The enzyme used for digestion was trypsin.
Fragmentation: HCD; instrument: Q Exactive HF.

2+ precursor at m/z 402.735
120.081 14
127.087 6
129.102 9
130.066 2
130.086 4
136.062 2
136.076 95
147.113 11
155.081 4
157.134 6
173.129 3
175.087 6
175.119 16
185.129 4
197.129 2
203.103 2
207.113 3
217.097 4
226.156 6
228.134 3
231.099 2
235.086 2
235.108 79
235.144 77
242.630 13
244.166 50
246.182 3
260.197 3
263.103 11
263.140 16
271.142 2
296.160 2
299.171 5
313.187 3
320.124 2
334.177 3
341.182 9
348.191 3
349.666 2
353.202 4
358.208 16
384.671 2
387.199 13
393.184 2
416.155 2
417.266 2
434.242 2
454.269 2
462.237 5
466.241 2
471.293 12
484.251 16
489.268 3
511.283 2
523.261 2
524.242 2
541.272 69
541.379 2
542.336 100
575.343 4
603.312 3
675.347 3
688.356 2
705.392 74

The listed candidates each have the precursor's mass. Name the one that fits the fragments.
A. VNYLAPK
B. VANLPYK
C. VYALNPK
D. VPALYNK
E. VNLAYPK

Option C. Matches (b and y ions) = 4 for A, 3 for B, 9 for C, 4 for D and 4 for E.

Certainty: secure, 99%
What each peak is:
m/z 147.113: y1
m/z 244.166: y2
m/z 358.208: y3
m/z 471.293: y4
m/z 542.336: y5
m/z 705.392: y6
m/z 353.202: y6²⁺
m/z 263.140: b2
m/z 334.177: b3
m/z 129.102: y1-H2O
m/z 130.086: y1-NH3
m/z 226.156: y2-H2O
m/z 341.182: y3-NH3
m/z 454.269: y4-NH3
m/z 235.144: a2
m/z 157.134: int AL-CO
m/z 185.129: int AL
m/z 207.113: int YA-CO
m/z 228.134: int LN
m/z 235.108: int YA
m/z 299.171: int ALN
m/z 348.191: int YAL
m/z 462.237: int YALN
m/z 136.076: Y immonium